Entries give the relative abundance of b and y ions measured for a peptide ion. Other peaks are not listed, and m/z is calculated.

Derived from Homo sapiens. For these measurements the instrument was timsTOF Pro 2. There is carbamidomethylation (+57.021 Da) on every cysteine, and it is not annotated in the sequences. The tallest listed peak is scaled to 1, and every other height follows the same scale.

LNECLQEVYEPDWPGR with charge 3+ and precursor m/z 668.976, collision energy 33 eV
515.273	0.801 (y4)
517.208	0.795 (b4)
630.292	0.773 (b5)
630.299	0.415 (y5)
727.352	1.000 (y6)
758.350	0.551 (b6)
856.395	0.477 (y7)
887.393	0.494 (b7)
986.461	0.449 (b8)
1019.458	0.631 (y8)

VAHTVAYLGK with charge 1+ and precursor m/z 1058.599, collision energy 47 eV
317.218	0.795 (y3)
409.219	0.124 (b4)
508.288	0.441 (b5)
551.319	0.596 (y5)
579.325	0.565 (b6)
742.388	0.360 (b7)
751.435	0.404 (y7)
855.472	0.503 (b8)
912.494	1.000 (b9)

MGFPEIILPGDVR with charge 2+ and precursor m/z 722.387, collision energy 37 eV
274.187	0.172 (y2)
336.138	0.394 (b3)
433.190	0.320 (b4)
446.236	0.145 (y4)
543.289	0.503 (y5)
562.233	0.355 (b5)
656.373	1.000 (y6)
675.317	0.228 (b6)
769.457	0.530 (y7)
788.401	0.367 (b7)
882.541	0.542 (y8)
1011.583	0.183 (y9)
1108.636	0.394 (y10)
1255.704	0.328 (y11)

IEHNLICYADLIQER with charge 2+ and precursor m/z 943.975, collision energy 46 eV
304.162	0.586 (y2)
380.193	0.773 (b3)
432.220	0.447 (y3)
494.236	0.200 (b4)
607.320	0.487 (b5)
658.388	0.687 (y5)
720.404	0.586 (b6)
844.452	1.000 (y7)
880.435	0.307 (b7)
1007.516	0.373 (y8)
1114.535	0.687 (b9)
1280.630	0.253 (y10)

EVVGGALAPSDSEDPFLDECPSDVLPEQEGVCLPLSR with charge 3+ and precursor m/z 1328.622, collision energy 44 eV
513.267	1.000 (b6)
626.351	0.622 (b7)
692.848	0.815 (y12^2+)
697.388	0.832 (b8)
745.403	0.479 (y6)
1327.601	0.605 (b14)
1384.689	0.487 (y12)
1684.807	0.462 (b17)

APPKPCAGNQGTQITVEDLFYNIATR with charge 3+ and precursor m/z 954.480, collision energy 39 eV
347.204	0.517 (y3)
460.288	0.331 (y4)
574.331	0.632 (y5)
590.282	0.438 (b12^2+)
654.312	0.537 (b13^2+)
710.854	0.847 (b14^2+)
721.370	0.500 (y12^2+)
737.394	0.517 (y6)
761.378	0.529 (b15^2+)
810.912	0.455 (b16^2+)
841.941	0.488 (y14^2+)
875.433	0.467 (b17^2+)
884.462	0.293 (y7)
892.465	0.760 (y15^2+)
893.430	0.227 (b9)
932.947	1.000 (b18^2+)
985.005	0.190 (y17^2+)
989.489	0.339 (b19^2+)
997.547	0.236 (y8)
1021.488	0.211 (b10)
1070.537	0.182 (y19^2+)
1078.510	0.165 (b11)
1106.056	0.264 (y20^2+)
1112.573	0.376 (y9)
1144.554	0.777 (b21^2+)
1179.557	0.095 (b12)
1234.597	0.434 (y22^2+)
1241.616	0.360 (y10)
1258.118	0.475 (b23^2+)
1307.616	0.322 (b13)
1340.684	0.207 (y11)
1347.171	0.351 (y24^2+)
1420.700	0.203 (b14)

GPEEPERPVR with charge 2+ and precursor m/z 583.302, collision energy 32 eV
284.124	0.426 (b3)
371.240	0.563 (y3)
413.167	1.000 (b4)
527.341	0.552 (y4)
639.262	0.481 (b6)
656.384	0.579 (y5)
753.437	0.394 (y6)
882.479	0.366 (y7)
892.416	0.306 (b8)
991.484	0.323 (b9)
1011.522	0.661 (y8)

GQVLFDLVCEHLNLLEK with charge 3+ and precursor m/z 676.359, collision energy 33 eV
285.156	0.358 (b3)
389.239	0.396 (y3)
433.758	0.469 (y7^2+)
502.324	0.535 (y4)
545.308	0.523 (b5)
578.295	0.385 (y9^2+)
616.366	0.177 (y5)
627.829	0.581 (y10^2+)
660.335	0.458 (b6)
684.371	0.373 (y11^2+)
729.451	0.261 (y6)
741.885	0.412 (y12^2+)
815.419	1.000 (y13^2+)
866.509	0.608 (y7)
871.961	0.604 (y14^2+)
872.488	0.327 (b8)
921.495	0.438 (y15^2+)
995.552	0.527 (y8)
1155.583	0.323 (y9)
1254.651	0.146 (y10)
1482.762	0.392 (y12)

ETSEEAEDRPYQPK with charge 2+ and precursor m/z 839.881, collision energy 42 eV
372.224	0.822 (y3)
447.172	0.775 (b4)
535.287	1.000 (y4)
576.215	0.620 (b5)
632.340	0.589 (y5)
647.252	0.426 (b6)
788.441	0.682 (y6)
891.321	0.961 (b8)
903.468	0.248 (y7)
1032.511	0.721 (y8)
1047.422	0.542 (b9)
1103.548	0.752 (y9)
1232.591	0.217 (y10)
1307.539	0.271 (b11)
1361.633	0.070 (y11)
1435.597	0.419 (b12)
1448.665	0.481 (y12)